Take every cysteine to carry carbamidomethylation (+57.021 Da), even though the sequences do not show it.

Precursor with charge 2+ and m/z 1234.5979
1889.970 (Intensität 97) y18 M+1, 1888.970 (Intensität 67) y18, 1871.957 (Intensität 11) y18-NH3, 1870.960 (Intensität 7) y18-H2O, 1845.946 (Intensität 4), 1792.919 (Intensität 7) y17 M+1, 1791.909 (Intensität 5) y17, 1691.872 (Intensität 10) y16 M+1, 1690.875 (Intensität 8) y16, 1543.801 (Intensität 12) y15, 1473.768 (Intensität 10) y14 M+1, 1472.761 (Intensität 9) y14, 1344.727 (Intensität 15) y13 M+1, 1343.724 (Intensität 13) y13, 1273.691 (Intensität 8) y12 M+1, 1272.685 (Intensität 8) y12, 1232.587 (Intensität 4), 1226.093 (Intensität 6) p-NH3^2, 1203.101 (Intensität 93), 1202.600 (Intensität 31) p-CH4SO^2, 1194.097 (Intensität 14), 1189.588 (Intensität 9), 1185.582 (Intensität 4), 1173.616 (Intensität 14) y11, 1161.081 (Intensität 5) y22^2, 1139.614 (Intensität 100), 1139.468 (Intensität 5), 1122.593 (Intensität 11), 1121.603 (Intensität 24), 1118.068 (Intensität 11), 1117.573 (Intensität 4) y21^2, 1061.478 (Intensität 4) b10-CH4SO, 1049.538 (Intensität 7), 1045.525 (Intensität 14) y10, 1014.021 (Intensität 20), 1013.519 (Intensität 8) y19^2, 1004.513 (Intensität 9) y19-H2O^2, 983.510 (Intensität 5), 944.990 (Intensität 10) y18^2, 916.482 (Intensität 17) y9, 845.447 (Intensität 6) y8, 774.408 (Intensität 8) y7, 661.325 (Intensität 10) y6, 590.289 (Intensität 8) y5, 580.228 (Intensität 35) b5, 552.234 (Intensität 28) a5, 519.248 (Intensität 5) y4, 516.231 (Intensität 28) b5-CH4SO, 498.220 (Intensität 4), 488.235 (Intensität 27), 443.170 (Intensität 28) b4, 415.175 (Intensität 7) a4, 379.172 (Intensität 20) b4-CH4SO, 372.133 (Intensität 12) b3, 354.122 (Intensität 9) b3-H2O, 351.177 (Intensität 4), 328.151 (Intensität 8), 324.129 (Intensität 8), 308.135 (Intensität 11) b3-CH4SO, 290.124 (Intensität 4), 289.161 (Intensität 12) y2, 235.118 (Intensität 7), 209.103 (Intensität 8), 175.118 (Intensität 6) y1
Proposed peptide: M[Oxidation]SHAHPTFAEAVKEAALAATENR
Est. probability: 0.99
Modifications: oxidation on M1 | Chemical formula: C105H166N32O35S | Mass error: -4.1 ppm | Matched intensity: 63% | Organism: Flavobacterium johnsoniae | Measured neutral mass: 2467.181 Da | Order taken from the database: T20-E21

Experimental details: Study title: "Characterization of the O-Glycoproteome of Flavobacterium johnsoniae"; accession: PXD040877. Organism(s): Flavobacterium johnsoniae UW101. Protease: trypsin. Instrument: Orbitrap Fusion Lumos.